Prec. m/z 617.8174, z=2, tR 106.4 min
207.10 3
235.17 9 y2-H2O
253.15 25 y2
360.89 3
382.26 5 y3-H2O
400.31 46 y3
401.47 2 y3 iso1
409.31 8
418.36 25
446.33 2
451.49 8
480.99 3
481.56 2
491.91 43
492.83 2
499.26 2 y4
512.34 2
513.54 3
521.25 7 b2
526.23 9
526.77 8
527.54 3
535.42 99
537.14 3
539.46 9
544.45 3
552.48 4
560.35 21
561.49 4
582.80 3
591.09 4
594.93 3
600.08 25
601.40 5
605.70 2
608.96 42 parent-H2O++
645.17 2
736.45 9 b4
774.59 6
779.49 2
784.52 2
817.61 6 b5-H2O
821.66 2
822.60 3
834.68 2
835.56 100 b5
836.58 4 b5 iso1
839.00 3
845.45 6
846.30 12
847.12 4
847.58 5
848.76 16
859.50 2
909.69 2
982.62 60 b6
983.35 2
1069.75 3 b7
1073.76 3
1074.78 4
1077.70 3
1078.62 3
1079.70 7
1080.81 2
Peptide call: (+304.21)-ESNTVFSF (0.99)
Elemental formula: C50[13C]7H84N10[15N]2O18
Explained intensity: 45%
Backbone bonds with an ion: 5 of 7
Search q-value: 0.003
Organism: Mus musculus
Precursor neutral mass: 1233.620 Da
Order not fixed by the main ion series: E1-S2, N3-T4

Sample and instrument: Species: Mus musculus. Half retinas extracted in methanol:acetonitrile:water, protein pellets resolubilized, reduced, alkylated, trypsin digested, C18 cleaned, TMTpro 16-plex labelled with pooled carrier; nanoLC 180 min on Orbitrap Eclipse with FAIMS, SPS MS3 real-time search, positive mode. Conditions of this sample: material: retina; mixed conditions: nine mouse strains at 4, 12 and 18 months, both sexes, plus pooled carrier channel. For digestion, trypsin was used. Tandem mass spectra were obtained on Orbitrap Eclipse by means of CID fragmentation. Low-resolution MS/MS; allow 0.5 m/z on fragment masses.